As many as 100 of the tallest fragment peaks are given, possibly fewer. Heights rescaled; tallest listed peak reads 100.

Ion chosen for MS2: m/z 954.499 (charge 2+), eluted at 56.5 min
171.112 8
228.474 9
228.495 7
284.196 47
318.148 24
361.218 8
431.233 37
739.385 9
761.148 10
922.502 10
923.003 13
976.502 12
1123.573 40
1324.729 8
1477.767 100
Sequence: IGIM[+15.9949]PGSIFSEGSVGVVSR
Est. probability: 0.90
Mods: oxidation on M4
Calculated mass: 1906.9822 Da
Cleavages seen: 6 of 18
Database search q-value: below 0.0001
Organism: Caulobacter vibrioides
Residues whose order the peaks leave open: I1-G2, P5-I8, S10-V16, V17-R19
Peak annotations: 1477.77 = y_15, 284.20 = b_3, 1123.57 = y_11, 431.23 = b_4, 318.15 = int GIM[+15.9949], 923.00 = p-CH4SO²⁺ M+1, 976.50 = y_10, 922.50 = p-CH4SO²⁺, 739.39 = y_15²⁺, 361.22 = y_3, 171.11 = b_2

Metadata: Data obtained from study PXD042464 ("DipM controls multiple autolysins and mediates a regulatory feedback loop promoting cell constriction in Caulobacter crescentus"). Source species: Caulobacter vibrioides. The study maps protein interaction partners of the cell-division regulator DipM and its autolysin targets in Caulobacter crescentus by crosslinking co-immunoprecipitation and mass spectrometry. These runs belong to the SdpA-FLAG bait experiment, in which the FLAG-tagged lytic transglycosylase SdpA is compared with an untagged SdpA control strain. Conditions of this sample: strain: NA1000 derivative; material: cells; extract: anti-FLAG co-immunoprecipitation after formaldehyde crosslinking. Proteins were cut into peptides with trypsin. Run on Q Exactive Plus, fragmented with HCD.